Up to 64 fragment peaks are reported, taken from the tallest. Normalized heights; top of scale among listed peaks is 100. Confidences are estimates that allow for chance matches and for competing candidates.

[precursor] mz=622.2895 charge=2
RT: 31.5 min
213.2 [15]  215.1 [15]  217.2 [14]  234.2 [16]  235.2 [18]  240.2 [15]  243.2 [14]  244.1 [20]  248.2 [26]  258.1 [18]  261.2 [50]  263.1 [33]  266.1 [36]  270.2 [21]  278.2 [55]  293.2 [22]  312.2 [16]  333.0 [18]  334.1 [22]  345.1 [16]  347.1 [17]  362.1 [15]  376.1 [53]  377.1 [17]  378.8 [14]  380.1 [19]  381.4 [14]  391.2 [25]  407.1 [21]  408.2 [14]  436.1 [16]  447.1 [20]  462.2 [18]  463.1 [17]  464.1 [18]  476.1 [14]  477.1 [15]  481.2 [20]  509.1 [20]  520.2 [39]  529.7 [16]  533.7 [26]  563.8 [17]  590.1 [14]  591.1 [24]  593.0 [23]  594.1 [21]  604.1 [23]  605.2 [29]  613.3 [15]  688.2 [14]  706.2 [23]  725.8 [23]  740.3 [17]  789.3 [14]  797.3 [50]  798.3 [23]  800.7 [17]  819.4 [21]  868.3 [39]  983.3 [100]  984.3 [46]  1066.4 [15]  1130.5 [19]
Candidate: IM(ox)DAGGYEIMK
Chance of being right: 0.99
Also possible: none in contention
Modified residues: oxidation on M2
Intensity explained: 40%
Bond coverage: 8 of 10
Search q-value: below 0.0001
Species: Bacillus subtilis
Precursor neutral mass: 1242.564 Da
Residues whose order the peaks leave open: G6-Y7, M10-K11
Peaks accounted for: {"y2": 278.2, "y3": 391.2, "y4": 520.2, "y6": 740.3, "y7": 797.3, "y8": 868.3, "y9": 983.3, "y10": 1130.5, "b2": 261.2, "b3": 376.1, "b4": 447.1, "b7-H2O": 706.2, "precursor-H2O²⁺": 613.3, "b3 13C": 377.1, "y7 13C": 798.3, "y9 13C": 984.3}

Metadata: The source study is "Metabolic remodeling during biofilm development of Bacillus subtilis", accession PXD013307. Sample organism: Bacillus subtilis subsp. subtilis NCIB 3610 = ATCC 6051 = DSM 10. Sample details: strain: NCIB 3610; material: pellicle biofilm cells; time: 32 h. Digestion was done with trypsin. Fragmentation = HCD. Fragments were measured at unit resolution, so match them within 0.5 m/z.